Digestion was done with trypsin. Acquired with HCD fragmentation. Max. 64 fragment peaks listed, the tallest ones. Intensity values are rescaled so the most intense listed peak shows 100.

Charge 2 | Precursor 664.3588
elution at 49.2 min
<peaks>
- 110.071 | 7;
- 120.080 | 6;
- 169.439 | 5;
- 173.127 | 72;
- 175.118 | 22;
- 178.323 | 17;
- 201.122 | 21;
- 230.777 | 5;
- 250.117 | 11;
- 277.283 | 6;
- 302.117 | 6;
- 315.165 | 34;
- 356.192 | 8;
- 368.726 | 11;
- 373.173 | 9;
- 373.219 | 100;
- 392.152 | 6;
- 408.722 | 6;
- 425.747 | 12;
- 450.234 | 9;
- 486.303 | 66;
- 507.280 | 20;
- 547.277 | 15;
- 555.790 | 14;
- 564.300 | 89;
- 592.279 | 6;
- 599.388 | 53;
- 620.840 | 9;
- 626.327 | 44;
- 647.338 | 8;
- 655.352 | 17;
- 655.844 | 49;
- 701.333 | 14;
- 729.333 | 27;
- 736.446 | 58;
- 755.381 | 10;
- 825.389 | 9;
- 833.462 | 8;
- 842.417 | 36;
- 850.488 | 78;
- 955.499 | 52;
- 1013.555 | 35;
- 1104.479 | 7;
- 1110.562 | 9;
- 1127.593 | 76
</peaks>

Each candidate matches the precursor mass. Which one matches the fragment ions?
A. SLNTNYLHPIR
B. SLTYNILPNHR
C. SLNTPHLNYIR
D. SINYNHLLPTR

Choice D (SINYNHLLPTR). Count the b and y ions that match: 8 for A, 5 for B, 8 for C and 19 for D.

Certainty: 99%
What each peak is: 373.219 is y3 | 564.300 is y9 2+ | 850.488 is y7 | 1127.593 is y9 | 173.127 is a2 | 486.303 is y4 | 736.446 is y6 | 599.388 is y5 | 955.499 is b8 | 655.844 is parent-NH3 2+ | 842.417 is b7 | 1013.555 is y8 | 315.165 is b3 | 729.333 is b6 | 175.118 is y1 | 201.122 is b2 | 507.280 is y8 2+ | 655.352 is parent-H2O 2+ | 555.790 is y9-NH3 2+ | 701.333 is a6 | 425.747 is y7 2+ | 368.726 is y6 2+ | 1110.562 is y9-NH3 | 620.840 is y10 2+ | 825.389 is b7-NH3 | 833.462 is y7-NH3 | 356.192 is y3-NH3 | 110.071 is imm. H | 592.279 is b5